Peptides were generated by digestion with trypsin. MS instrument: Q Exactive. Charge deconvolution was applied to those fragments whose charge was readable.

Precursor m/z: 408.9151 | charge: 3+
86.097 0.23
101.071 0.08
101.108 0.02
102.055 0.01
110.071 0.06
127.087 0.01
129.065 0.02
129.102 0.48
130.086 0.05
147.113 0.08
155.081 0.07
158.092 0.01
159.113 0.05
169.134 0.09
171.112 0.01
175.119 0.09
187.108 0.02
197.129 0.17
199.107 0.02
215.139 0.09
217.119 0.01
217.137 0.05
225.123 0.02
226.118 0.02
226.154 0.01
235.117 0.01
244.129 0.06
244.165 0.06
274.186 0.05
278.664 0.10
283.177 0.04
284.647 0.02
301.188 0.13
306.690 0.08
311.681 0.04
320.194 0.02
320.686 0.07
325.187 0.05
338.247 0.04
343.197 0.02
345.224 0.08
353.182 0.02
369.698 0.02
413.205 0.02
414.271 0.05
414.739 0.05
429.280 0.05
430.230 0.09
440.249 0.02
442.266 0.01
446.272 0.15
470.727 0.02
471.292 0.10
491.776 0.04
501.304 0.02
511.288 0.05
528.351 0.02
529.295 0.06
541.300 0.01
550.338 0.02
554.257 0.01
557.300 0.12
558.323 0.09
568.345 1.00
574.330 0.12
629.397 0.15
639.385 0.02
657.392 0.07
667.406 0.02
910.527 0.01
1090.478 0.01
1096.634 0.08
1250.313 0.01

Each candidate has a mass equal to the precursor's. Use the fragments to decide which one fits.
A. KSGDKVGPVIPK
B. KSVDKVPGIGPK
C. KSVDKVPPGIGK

B, KSVDKVPGIGPK. The matched b and y ions number 3 for A, 12 for B and 10 for C.

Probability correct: 99%
Fragment assignments:
- 147.113: y(1)
- 244.165: y(2)
- 301.188: y(3)
- 414.271: y(4)
- 471.292: y(5)
- 568.345: y(6)
- 667.406: y(7)
- 910.527: y(9)
- 1096.634: y(11)
- 430.230: b(4)
- 558.323: b(5)
- 657.392: b(6)
- 129.102: y(1)-18
- 130.086: y(1)-17
- 226.154: y(2)-18
- 283.177: y(3)-18
- 199.107: b(2)-17
- 413.205: b(4)-17
- 541.300: b(5)-17
- 639.385: b(6)-18
- 320.194: b(6)-18^2
- 320.686: b(6)-17^2
- 101.108: a(1)
- 629.397: a(6)
- 127.087: PG-28 internal
- 155.081: PG internal
- 159.113: SV-28 internal
- 169.134: VP-28 internal
- 171.112: GI internal
- 187.108: SV internal
- 197.129: VP internal
- 244.129: DK internal
- 325.187: PGIG internal
- 343.197: VDK internal
- 440.249: DKVP internal
- 442.266: VDKV internal
- 86.097: imm L/I